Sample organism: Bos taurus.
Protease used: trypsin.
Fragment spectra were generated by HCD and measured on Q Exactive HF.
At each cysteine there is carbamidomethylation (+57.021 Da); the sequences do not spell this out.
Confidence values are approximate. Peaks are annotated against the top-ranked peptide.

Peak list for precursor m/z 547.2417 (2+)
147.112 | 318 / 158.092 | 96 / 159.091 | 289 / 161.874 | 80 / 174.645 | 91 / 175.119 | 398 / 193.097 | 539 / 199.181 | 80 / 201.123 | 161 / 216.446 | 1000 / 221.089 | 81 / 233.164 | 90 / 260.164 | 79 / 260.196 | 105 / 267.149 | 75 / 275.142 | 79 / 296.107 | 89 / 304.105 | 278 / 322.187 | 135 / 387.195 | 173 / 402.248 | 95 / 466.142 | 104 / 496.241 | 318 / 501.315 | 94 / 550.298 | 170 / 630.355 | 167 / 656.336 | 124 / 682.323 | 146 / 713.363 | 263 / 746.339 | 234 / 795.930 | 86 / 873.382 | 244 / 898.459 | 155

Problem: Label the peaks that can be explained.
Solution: y1+ +R = 175.119, y2+ +F = 322.187, y4+ +VE = 550.298, y5+ +Y = 713.363, y6+ +C = 873.382, b2+ +GY = 221.089, y1-NH3+ = 158.092, a2+ = 193.097

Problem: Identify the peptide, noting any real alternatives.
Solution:
#1 GYCYVEFR | secure
Looks chimeric with: IRQEEIEIEVVQR, charge 3, m/z 547.64; its peaks: y3+ = 402.248, y4+ = 501.315, y5+ = 630.355, b5+ = 656.336, b7+ = 898.459